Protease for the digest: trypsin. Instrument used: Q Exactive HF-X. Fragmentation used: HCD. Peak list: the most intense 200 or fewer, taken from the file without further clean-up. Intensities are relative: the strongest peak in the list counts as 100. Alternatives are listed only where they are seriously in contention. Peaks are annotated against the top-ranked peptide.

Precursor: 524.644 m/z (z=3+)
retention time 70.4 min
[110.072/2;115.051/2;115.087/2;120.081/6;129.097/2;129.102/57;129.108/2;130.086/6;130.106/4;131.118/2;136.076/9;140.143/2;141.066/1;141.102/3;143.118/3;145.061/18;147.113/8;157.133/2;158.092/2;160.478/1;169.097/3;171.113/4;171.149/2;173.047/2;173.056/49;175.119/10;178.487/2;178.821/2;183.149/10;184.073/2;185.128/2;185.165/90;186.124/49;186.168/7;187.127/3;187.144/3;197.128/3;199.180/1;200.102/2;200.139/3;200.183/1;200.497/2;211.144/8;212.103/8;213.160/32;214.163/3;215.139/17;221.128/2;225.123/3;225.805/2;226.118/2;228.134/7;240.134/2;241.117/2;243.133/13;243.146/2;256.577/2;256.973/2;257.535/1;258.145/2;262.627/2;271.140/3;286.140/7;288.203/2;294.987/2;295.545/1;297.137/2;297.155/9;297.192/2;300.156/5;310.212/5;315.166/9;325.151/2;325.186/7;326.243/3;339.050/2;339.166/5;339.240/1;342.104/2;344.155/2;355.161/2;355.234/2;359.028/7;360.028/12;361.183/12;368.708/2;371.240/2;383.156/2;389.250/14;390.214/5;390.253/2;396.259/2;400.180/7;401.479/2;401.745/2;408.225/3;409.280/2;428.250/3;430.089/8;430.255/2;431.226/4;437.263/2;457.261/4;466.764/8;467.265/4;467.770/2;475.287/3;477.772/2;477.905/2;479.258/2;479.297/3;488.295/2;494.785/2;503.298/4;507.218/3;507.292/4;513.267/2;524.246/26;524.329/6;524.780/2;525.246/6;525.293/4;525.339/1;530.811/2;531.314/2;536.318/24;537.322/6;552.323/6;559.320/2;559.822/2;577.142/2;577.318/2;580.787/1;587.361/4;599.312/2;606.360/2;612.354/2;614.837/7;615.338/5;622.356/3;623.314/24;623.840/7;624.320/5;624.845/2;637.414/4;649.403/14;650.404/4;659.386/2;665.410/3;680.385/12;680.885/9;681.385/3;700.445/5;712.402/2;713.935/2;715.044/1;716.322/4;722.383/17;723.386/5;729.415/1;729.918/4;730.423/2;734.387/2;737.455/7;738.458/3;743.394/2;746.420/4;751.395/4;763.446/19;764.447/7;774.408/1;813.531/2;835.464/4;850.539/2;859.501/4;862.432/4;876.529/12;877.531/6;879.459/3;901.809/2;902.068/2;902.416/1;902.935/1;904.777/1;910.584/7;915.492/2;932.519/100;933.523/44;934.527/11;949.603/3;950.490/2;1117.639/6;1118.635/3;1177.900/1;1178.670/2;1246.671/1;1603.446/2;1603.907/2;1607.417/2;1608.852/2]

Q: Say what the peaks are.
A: 932.519 y8; 185.165 a2; 933.523 y8 iso1; 213.160 b2; 623.314 y5; 722.383 y6; 680.385 y12^2+; 361.183 y3; 934.527 y8 iso2; 175.119 y1; 680.885 y12^2+ iso1; 136.076 imm(Y); 297.155 internal EGK-H2O; 315.166 internal EGK; 466.764 y8^2+; 614.837 y11-H2O^2+; 186.168 a2 iso1; 623.840 y11^2+; 737.455 b7; 1117.639 y10; 300.156 internal IEG; 624.320 y5 iso1; 310.212 internal PIV; 615.338 y11-H2O^2+ iso1; 723.386 y6 iso1; 835.464 y7; 729.918 y13^2+; 467.265 y8^2+ iso1; 428.250 internal IEGK; 214.163 b2 iso1; 1118.635 y10 iso1; 949.603 b9; 507.218 y4-NH3; 738.458 b7 iso1; 681.385 y12^2+ iso2; 326.243 b3; 530.811 y9^2+; 730.423 y13^2+ iso1; 559.320 y10^2+; 409.280 internal PIVV; 262.627 y4^2+; 344.155 y3-NH3; 850.539 b8; 467.770 y8^2+ iso2; 158.092 y1-NH3; 559.822 y10^2+ iso1; 531.314 y9^2+ iso1; 396.259 internal GKPI; 915.492 y8-NH3; 339.240 internal KPI; 1246.671 y11

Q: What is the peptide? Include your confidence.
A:
  LVIEGKPIVVYGER: 99%

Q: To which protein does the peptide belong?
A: Glyceraldehyde-3-phosphate dehydrogenase (GPD, O13507), residues 66 to 79 (shared; other genes: 1).